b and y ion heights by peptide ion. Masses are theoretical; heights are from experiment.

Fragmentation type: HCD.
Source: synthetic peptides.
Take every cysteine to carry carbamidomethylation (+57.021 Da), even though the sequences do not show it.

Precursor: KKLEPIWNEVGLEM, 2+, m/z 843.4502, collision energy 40
> m/z:150.0583 | h:1.00 | id:y1
> m/z:257.1972 | h:0.53 | id:b2
> m/z:279.1009 | h:0.24 | id:y2
> m/z:370.2813 | h:0.28 | id:b3
> m/z:499.3239 | h:0.69 | id:b4
> m/z:505.2951 | h:0.18 | id:b8++
> m/z:569.8164 | h:0.15 | id:b9++
> m/z:596.3766 | h:0.11 | id:b5
> m/z:647.8613 | h:0.04 | id:b11++
> m/z:709.4607 | h:0.38 | id:b6
> m/z:895.5400 | h:0.23 | id:b7
> m/z:1009.5829 | h:0.22 | id:b8
> m/z:1138.6255 | h:0.24 | id:b9
> m/z:1294.7155 | h:0.15 | id:b11

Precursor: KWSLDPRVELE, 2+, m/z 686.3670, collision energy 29
> m/z:148.0604 | h:0.04 | id:y1
> m/z:261.1445 | h:0.03 | id:y2
> m/z:315.1815 | h:0.10 | id:b2
> m/z:390.1871 | h:0.01 | id:y3
> m/z:402.2136 | h:0.03 | id:b3
> m/z:442.2429 | h:0.01 | id:b7++
> m/z:485.7638 | h:0.01 | id:y8++
> m/z:489.2555 | h:0.01 | id:y4
> m/z:491.7771 | h:0.01 | id:b8++
> m/z:515.2977 | h:0.02 | id:b4
> m/z:556.2984 | h:0.04 | id:b9++
> m/z:612.8404 | h:0.05 | id:b10++
> m/z:622.3195 | h:0.02 | id:y10++
> m/z:630.3246 | h:0.34 | id:b5
> m/z:645.3566 | h:0.01 | id:y5
> m/z:742.4094 | h:1.00 | id:y6
> m/z:857.4363 | h:0.03 | id:y7
> m/z:883.4785 | h:0.01 | id:b7
> m/z:970.5204 | h:0.03 | id:y8
> m/z:982.5469 | h:0.01 | id:b8
> m/z:1057.5524 | h:0.18 | id:y9
> m/z:1111.5895 | h:0.01 | id:b9
> m/z:1243.6317 | h:0.05 | id:y10

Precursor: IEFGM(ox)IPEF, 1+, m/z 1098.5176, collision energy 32
> m/z:166.0863 | h:0.01 | id:y1
> m/z:243.1339 | h:0.33 | id:b2
> m/z:295.1288 | h:0.07 | id:y2
> m/z:390.2024 | h:0.10 | id:b3
> m/z:392.1816 | h:1.00 | id:y3
> m/z:447.2238 | h:0.33 | id:b4
> m/z:505.2657 | h:0.20 | id:y4
> m/z:594.2592 | h:0.90 | id:b5
> m/z:707.3433 | h:0.10 | id:b6
> m/z:804.3961 | h:0.01 | id:b7

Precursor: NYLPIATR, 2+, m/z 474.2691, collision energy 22
> m/z:175.1190 | h:0.01 | id:y1
> m/z:276.1666 | h:0.01 | id:y2
> m/z:278.1135 | h:0.31 | id:b2
> m/z:279.1739 | h:0.10 | id:y5++
> m/z:335.7159 | h:0.06 | id:y6++
> m/z:347.2037 | h:0.01 | id:y3
> m/z:391.1976 | h:0.40 | id:b3
> m/z:417.2476 | h:0.01 | id:y7++
> m/z:460.2878 | h:0.01 | id:y4
> m/z:488.2504 | h:0.01 | id:b4
> m/z:557.3406 | h:1.00 | id:y5
> m/z:601.3344 | h:0.01 | id:b5
> m/z:670.4246 | h:0.32 | id:y6
> m/z:672.3715 | h:0.01 | id:b6
> m/z:833.4880 | h:0.01 | id:y7

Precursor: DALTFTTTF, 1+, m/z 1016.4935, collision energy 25
> m/z:166.0863 | h:0.02 | id:y1
> m/z:187.0713 | h:0.10 | id:b2
> m/z:267.1339 | h:0.28 | id:y2
> m/z:300.1554 | h:0.42 | id:b3
> m/z:368.1816 | h:0.19 | id:y3
> m/z:401.2031 | h:1.00 | id:b4
> m/z:469.2293 | h:0.24 | id:y4
> m/z:548.2715 | h:0.50 | id:b5
> m/z:616.2977 | h:0.39 | id:y5
> m/z:649.3192 | h:0.96 | id:b6
> m/z:717.3454 | h:0.21 | id:y6
> m/z:750.3668 | h:0.22 | id:b7
> m/z:830.4294 | h:0.06 | id:y7
> m/z:851.4146 | h:0.14 | id:b8

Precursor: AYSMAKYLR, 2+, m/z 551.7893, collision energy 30
> m/z:175.1190 | h:0.14 | id:y1
> m/z:235.1077 | h:0.27 | id:b2
> m/z:288.2030 | h:0.05 | id:y2
> m/z:290.1843 | h:0.01 | id:y4++
> m/z:322.1397 | h:0.21 | id:b3
> m/z:325.7029 | h:0.05 | id:y5++
> m/z:391.2231 | h:0.11 | id:y6++
> m/z:434.7391 | h:0.61 | id:y7++
> m/z:451.2664 | h:0.16 | id:y3
> m/z:453.1802 | h:0.03 | id:b4
> m/z:516.2708 | h:0.37 | id:y8++
> m/z:524.2173 | h:0.01 | id:b5
> m/z:579.3613 | h:0.24 | id:y4
> m/z:650.3984 | h:0.48 | id:y5
> m/z:781.4389 | h:0.27 | id:y6
> m/z:815.3756 | h:0.02 | id:b7
> m/z:868.4709 | h:1.00 | id:y7
> m/z:1031.5343 | h:0.03 | id:y8

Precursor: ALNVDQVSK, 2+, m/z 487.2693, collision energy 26
> m/z:147.1128 | h:0.02 | id:y1
> m/z:185.1284 | h:0.28 | id:b2
> m/z:234.1448 | h:0.07 | id:y2
> m/z:299.1714 | h:0.13 | id:b3
> m/z:333.2133 | h:0.04 | id:y3
> m/z:338.1872 | h:0.01 | id:y6++
> m/z:395.2087 | h:0.05 | id:y7++
> m/z:398.2398 | h:0.02 | id:b4
> m/z:451.7507 | h:0.05 | id:y8++
> m/z:461.2718 | h:0.06 | id:y4
> m/z:576.2988 | h:0.33 | id:y5
> m/z:641.3253 | h:0.01 | id:b6
> m/z:675.3672 | h:0.25 | id:y6
> m/z:740.3937 | h:0.01 | id:b7
> m/z:789.4101 | h:1.00 | id:y7
> m/z:902.4942 | h:0.01 | id:y8